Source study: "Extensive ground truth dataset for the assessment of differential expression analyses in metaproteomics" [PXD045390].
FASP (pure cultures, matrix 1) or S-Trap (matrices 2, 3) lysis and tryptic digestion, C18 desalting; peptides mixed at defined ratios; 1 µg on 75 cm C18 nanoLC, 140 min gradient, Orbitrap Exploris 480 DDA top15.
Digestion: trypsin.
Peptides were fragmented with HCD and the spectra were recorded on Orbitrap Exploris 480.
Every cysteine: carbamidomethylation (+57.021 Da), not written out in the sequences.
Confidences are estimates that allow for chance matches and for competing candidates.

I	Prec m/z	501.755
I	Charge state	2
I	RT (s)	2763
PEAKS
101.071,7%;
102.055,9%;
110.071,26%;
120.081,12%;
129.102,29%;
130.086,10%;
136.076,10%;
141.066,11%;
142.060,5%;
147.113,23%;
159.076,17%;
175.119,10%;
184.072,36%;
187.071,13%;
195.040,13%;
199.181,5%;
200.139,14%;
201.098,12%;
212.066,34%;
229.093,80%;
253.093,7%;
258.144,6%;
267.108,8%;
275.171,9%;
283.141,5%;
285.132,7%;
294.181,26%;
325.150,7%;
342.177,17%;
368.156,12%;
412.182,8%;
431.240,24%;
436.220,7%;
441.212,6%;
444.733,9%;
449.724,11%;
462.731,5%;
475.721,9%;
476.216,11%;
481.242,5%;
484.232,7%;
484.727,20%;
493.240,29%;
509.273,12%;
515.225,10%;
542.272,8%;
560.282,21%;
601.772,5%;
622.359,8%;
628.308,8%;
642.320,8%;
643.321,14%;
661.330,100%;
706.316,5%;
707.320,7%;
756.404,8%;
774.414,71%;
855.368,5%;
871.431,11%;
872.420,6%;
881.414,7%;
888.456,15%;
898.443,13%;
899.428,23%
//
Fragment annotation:
- 147.113: y1 +K
- 294.181: y2 +F
- 431.240: y3 +H
- 560.282: y4 +E
- 661.330: y5 +T
- 774.414: y6 +L
- 888.456: y7 +N
- 444.733: y7^2+
- 229.093: b2 +NN
- 342.177: b3 +L
- 129.102: y1-18
- 130.086: y1-17
- 542.272: y4-18
- 643.321: y5-18
- 756.404: y6-18
- 871.431: y7-17
- 436.220: y7-17^2+
- 212.066: b2-17
- 325.150: b3-17
- 201.098: a2
- 493.240: parent-17^2+
- 267.108: int(EH)
- 285.132: int(HF)
- 368.156: int(TEH)
- 481.242: int(LTEH)
- 515.225: int(TEHF)
- 102.055: imm. E
- 110.071: imm. H
- 120.081: imm. F
Hits:
#1 NNLTEHFK | very strong, 99%
Bonds covered: 7 of 7; Precursor neutral mass: 1001.495 Da; Termini: one end was not made by the enzyme